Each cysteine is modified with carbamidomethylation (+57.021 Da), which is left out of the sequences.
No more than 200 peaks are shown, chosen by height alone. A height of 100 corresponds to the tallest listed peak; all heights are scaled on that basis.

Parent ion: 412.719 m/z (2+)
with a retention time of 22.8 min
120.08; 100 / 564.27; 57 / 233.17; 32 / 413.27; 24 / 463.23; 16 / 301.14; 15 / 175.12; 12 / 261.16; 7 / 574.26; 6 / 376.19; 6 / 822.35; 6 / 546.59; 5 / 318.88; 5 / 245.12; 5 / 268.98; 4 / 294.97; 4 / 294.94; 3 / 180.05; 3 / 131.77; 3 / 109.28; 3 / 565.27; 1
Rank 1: FLTSGGSR (prob. 99%)
Theoretical neutral mass: 823.4188 Da
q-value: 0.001
Protein: Oligopeptidase F (HMPREF9195_00828, A0AA87NN43)
Protein positions: 563-570
Precursor neutral mass: 823.423 Da
Order not fixed by the main ion series: F1-L2, G5-S7
Labelled peaks: 120.08 imm(F), 175.12 y1, 233.17 a2, 245.12 y2-NH3, 261.16 b2, 376.19 y4, 463.23 y5, 564.27 y6, 565.27 y6 iso1

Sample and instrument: Sample conditions: material: cell pellet. Cleaved with trypsin. MS used: Q Exactive.